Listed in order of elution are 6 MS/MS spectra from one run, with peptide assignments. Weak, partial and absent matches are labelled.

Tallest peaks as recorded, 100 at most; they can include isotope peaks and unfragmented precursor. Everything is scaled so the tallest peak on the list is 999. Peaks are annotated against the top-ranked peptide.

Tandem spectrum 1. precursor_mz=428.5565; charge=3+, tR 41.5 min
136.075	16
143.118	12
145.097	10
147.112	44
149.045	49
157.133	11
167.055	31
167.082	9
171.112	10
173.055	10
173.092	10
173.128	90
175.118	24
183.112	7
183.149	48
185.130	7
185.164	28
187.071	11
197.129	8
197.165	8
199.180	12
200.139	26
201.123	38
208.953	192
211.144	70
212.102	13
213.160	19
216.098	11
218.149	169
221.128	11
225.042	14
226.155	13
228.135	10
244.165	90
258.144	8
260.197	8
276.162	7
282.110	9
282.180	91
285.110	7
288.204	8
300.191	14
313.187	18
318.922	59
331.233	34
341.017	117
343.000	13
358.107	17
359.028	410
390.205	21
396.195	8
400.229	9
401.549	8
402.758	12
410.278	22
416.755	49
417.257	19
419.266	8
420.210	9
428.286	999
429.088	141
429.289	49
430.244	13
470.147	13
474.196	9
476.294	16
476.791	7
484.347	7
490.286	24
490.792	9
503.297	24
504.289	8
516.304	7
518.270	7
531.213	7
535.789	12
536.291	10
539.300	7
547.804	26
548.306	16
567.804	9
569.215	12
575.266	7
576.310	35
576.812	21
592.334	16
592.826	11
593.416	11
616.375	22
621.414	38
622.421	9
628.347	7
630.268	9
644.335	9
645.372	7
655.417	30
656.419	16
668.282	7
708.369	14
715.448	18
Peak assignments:
- 175.118: y1
- 276.162: y2
- 285.110: b5^2
- 390.205: y3
- 470.147: b4
- 476.294: y8^2
- 503.297: y4
- 569.215: b5
- 616.375: y5
- 668.282: b6
- 715.448: y6
First choice: C[Carbamidomethyl]GDHVVIINTR
Reliability: 70%

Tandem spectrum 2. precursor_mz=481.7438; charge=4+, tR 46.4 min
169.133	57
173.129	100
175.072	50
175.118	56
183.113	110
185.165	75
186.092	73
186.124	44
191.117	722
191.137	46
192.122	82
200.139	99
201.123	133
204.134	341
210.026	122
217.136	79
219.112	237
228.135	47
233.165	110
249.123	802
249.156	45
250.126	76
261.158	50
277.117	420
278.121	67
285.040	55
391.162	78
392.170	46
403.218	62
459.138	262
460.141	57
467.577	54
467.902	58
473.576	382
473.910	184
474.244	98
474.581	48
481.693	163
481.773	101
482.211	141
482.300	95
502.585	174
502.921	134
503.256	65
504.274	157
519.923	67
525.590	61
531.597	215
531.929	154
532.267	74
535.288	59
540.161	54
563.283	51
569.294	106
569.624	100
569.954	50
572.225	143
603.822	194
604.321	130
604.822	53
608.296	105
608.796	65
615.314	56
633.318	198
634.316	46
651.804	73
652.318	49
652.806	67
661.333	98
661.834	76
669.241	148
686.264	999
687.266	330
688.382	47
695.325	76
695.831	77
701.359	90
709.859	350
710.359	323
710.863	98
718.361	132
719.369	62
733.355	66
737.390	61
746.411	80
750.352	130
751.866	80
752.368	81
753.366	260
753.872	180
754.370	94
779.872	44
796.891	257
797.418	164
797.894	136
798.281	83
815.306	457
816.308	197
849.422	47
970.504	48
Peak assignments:
- 186.124: y2-H2O
- 191.117: a2
- 192.122: a2+i
- 204.134: y2
- 219.112: b2
- 473.576: y13^3
- 473.910: y13^3+i
- 474.244: y13^3+2i
- 474.581: y13^3+3i
- 502.585: y14^3
- 502.921: y14^3+i
- 503.256: y14^3+2i
- 531.597: y15^3
- 531.929: y15^3+i
- 532.267: y15^3+2i
- 535.288: y10^2
- 569.294: y16^3
- 569.624: y16^3+i
- 569.954: y16^3+2i
- 603.822: y11^2
- 604.321: y11^2+i
- 604.822: y11^2+2i
- 661.333: b12^2
- 661.834: b12^2+i
- 709.859: y13^2
- 710.359: y13^2+i
- 710.863: y13^2+2i
- 753.366: y14^2
- 753.872: y14^2+i
- 754.370: y14^2+2i
- 796.891: y15^2
- 970.504: y9
First choice: AFLSSPDHVNRPINGN[Deamidated]GK
Reliability: 40%
Alternative assignments: AFLSSPDHVNRPIN[Deamidated]GNGK [30%]; AFLSSPDHVN[Deamidated]RPINGNGK [20%]
The fragments leave the site open.

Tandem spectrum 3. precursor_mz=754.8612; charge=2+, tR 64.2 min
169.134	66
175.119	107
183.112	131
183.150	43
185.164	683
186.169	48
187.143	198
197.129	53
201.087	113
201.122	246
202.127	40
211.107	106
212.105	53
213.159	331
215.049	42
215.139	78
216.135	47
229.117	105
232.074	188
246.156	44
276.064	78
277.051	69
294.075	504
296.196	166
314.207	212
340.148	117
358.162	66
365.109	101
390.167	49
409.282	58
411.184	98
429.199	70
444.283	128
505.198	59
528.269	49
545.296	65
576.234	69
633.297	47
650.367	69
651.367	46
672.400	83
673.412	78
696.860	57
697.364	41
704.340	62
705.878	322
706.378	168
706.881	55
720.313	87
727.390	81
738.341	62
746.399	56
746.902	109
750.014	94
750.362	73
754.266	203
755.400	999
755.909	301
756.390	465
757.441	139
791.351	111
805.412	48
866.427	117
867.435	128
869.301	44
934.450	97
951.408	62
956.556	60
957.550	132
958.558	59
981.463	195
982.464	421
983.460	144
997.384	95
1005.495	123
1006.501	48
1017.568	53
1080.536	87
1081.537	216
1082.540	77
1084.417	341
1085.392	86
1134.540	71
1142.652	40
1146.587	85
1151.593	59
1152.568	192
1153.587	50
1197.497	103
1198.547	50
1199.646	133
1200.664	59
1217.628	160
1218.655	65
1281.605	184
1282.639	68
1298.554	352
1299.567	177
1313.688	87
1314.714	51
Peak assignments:
- 175.119: y1
- 201.122: a2
- 202.127: a2+i
- 211.107: b2-H2O
- 229.117: b2
- 246.156: y2
- 340.148: b3-H2O
- 358.162: b3
- 411.184: b4-H2O
- 429.199: b4
- 528.269: b5
- 650.367: y5
- 651.367: y5+i
- 866.427: y7
- 867.435: y7+i
- 981.463: y8
- 1080.536: y9
- 1134.540: y10-NH3
First choice: EVEAVDSEYQLAR
Reliability: 90%
Modifications: none; Error: -5.0 ppm; Explained intensity: 13%; Bond coverage: 8 of 12

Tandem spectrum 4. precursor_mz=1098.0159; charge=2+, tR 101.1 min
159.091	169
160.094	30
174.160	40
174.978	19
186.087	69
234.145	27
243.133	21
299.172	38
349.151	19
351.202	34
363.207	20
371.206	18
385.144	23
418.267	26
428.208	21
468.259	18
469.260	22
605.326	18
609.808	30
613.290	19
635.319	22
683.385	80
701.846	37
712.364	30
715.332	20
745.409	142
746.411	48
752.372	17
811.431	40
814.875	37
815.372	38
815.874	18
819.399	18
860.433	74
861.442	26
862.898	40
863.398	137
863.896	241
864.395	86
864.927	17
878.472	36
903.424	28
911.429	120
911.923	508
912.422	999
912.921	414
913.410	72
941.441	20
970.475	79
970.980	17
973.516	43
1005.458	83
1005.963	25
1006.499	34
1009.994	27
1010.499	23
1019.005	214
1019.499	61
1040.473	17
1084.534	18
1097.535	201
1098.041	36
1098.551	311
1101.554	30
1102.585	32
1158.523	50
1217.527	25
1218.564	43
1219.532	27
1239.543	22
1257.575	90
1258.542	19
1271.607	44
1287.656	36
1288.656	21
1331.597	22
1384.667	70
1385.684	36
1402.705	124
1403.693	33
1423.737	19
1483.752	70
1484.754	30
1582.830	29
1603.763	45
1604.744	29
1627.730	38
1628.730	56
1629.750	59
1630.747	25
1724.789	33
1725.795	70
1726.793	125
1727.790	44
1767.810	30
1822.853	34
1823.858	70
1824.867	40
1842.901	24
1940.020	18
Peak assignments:
- 159.091: immonium W
- 160.094: immonium W+i
- 186.087: b2
- 234.145: y2
- 299.172: b3
- 418.267: y4
- 428.208: b4
- 635.319: y11-H2O^2
- 701.846: y12^2
- 745.409: y7
- 746.411: y7+i
- 860.433: y8
- 861.442: y8+i
- 973.516: y9
- 1287.656: y11
- 1288.656: y11+i
- 1384.667: y12-H2O
- 1402.705: y12
- 1603.763: y14
First choice: GQLEYSNDWQLDPTELASK via the M+1 peak
Reliability: 80%
Alternative assignments: GQLEYSN[Deamidated]DWQLDPTELASK [15%]
A deamidated peptide is hard to tell from a heavier isotope of the unmodified one.

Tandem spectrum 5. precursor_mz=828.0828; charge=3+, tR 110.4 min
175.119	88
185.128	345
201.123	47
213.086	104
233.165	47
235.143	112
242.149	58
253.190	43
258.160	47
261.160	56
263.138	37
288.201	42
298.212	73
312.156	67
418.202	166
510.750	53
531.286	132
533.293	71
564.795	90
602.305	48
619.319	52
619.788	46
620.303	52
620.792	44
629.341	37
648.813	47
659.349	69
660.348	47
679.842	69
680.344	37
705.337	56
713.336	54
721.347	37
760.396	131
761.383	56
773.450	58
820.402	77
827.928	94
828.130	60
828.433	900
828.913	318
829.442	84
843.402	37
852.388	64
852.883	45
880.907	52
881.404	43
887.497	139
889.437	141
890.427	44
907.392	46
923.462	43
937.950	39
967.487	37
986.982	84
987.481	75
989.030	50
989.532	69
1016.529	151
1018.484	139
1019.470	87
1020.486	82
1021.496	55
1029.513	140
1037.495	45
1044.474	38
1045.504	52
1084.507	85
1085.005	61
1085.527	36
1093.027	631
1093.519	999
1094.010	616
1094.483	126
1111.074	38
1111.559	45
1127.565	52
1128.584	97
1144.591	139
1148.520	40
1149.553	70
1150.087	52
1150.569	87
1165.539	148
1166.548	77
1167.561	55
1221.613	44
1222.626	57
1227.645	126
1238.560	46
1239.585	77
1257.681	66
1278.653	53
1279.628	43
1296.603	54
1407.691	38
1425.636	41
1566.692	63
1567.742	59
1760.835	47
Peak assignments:
- 175.119: y1
- 185.128: b2
- 298.212: b3
- 312.156: internal PDV
- 418.202: y4
- 531.286: y5
- 619.319: internal PDVLGH
- 659.349: y6
- 660.348: y6+i
- 760.396: y7
- 843.402: y14-H2O^2
- 852.388: y14^2
- 852.883: y14^2+i
- 880.907: y15^2
- 881.404: y15^2+i
- 889.437: y8
- 967.487: b17-H2O^2
- 986.982: y17^2
- 987.481: y17^2+i
- 1018.484: y9
- 1044.474: y18^2
- 1084.507: y19-NH3^2
- 1085.005: y19-NH3^2+i
- 1093.027: y19^2
- 1093.519: y19^2+i
- 1148.520: y10-NH3
- 1149.553: y20^2
- 1165.539: y10
- 1166.548: y10+i
- 1167.561: y10+2i
- 1278.653: y11
- 1566.692: y13
- 1760.835: y15
First choice: ALIPDVLGHC[Carbamidomethyl]QLFEETQIGGER
Reliability: 99%
Modifications: carbamidomethylation on C10; Error: -2.3 ppm; Explained intensity: 42%; Bond coverage: 16 of 21

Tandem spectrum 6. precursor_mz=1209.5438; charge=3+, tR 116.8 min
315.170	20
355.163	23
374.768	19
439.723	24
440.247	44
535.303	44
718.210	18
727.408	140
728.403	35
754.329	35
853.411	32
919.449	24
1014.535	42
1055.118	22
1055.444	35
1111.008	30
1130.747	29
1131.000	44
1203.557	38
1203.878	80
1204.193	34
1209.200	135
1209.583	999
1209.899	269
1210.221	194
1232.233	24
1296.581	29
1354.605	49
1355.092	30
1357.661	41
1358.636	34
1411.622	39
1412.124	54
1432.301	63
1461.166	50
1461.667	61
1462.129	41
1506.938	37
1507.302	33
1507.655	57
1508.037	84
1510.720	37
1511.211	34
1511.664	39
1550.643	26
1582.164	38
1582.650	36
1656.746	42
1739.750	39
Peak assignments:
- 315.170: b3
- 439.723: y7^2
- 535.303: y4
- 919.449: b8
- 1111.008: y19^2
- 1203.557: precursor-NH3^3
- 1296.581: y22^2
- 1411.622: y24^2
- 1412.124: y24^2+i
- 1461.166: y25^2
- 1461.667: y25^2+i
First choice: KADYQVVDDEIEANVEEIEANEEDIDDGFRR via the M+1 peak
Reliability: 85%
Alternative assignments: KADYQ[Deamidated]VVDDEIEANVEEIEANEEDIDDGFRR [5%]
A deamidated peptide is hard to tell from a heavier isotope of the unmodified one.
Modifications: none; Explained intensity: 12%; Bond coverage: 8 of 30

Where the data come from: Sample source (organism): Cricetulus griseus. Recorded for this sample: strain: CHO-K1 (monoclonal antibody producing); material: cells; medium: SFM-II; treatment: temperature shift to 31 °C. Peptides were produced with trypsin as the protease. Precursors were fragmented using HCD; instrument: Orbitrap Eclipse.